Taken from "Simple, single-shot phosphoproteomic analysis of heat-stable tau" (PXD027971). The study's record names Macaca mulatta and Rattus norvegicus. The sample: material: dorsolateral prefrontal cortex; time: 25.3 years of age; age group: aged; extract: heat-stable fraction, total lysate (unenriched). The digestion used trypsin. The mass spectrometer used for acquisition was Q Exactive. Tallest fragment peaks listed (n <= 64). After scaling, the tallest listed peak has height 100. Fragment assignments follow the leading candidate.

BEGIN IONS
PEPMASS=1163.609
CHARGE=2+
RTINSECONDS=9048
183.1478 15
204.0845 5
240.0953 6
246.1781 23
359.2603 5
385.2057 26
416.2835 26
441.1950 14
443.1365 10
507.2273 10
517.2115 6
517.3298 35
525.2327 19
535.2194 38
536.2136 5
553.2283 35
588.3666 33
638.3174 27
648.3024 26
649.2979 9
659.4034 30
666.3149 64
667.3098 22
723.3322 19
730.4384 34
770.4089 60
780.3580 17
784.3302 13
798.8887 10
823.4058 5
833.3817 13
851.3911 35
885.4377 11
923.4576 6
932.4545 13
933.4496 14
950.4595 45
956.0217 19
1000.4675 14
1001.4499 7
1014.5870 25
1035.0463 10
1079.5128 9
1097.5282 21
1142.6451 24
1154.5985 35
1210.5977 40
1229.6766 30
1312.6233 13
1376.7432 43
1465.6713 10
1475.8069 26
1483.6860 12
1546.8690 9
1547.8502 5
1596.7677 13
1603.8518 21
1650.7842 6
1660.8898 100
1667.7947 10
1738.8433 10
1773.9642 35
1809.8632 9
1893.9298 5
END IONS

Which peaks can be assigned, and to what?
y19 at 1660.8898; b6 at 666.3149; b10 at 950.4595; y15 at 1376.7432; b5-H2O at 535.2194; y20 at 1773.9642; b9 at 851.3911; b5 at 553.2283; parent-H2O²⁺ at 1154.5985; y5 at 517.3298; y8 at 730.4384; y6 at 588.3666; y14 at 1229.6766; y7 at 659.4034; a6 at 638.3174; y4 at 416.2835; y16 at 1475.8069; b6-H2O at 648.3024; y11 at 1014.5870; y13 at 1142.6451; y2 at 246.1781; b11 at 1097.5282; y18 at 1603.8518; b7 at 723.3322; y21²⁺ at 956.0217; b8 at 780.3580; b10-NH3 at 933.4496; b9-H2O at 833.3817; b17 at 1596.7677; b14 at 1312.6233; b10-H2O at 932.4545; b16 at 1483.6860; y23²⁺ at 1035.0463; b19 at 1738.8433; b16-H2O at 1465.6713; b17²⁺ at 798.8887; b18 at 1667.7947; b11-H2O at 1079.5128; b6-NH3 at 649.2979; y17 at 1546.8690; b20 at 1809.8632; b2-H2O at 240.0953; b18-NH3 at 1650.7842; y3 at 359.2603; b5-NH3 at 536.2136

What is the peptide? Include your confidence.
EQASHLGGAVFSGAGNIAAATGLVK - 99%

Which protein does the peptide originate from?
Beta-synuclein (Sncb, Q63754, Rattus norvegicus), residues 61 to 85 (not unique: other genes encoding it, 2).

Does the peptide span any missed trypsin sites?
None were missed.